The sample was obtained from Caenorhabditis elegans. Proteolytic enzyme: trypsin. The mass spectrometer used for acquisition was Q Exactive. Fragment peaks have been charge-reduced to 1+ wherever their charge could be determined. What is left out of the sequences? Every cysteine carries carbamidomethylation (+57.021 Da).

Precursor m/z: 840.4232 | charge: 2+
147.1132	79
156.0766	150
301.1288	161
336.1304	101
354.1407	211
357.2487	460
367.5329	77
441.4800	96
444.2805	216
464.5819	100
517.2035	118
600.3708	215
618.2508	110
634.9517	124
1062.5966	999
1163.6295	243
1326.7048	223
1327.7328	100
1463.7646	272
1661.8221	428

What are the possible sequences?
TN(+0.98)HYTPHVEGVSPLK (95%)

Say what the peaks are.
* 1062.5966 = y10
* 357.2487 = y3
* 1463.7646 = y13
* 1326.7048 = y12
* 444.2805 = y4
* 600.3708 = y6
* 354.1407 = b3
* 301.1288 = internal HY
* 517.2035 = b4
* 618.2508 = b5
* 336.1304 = b3-H2O
* 147.1132 = y1

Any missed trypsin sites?
Zero missed sites.

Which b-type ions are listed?
b3, b4 and b5.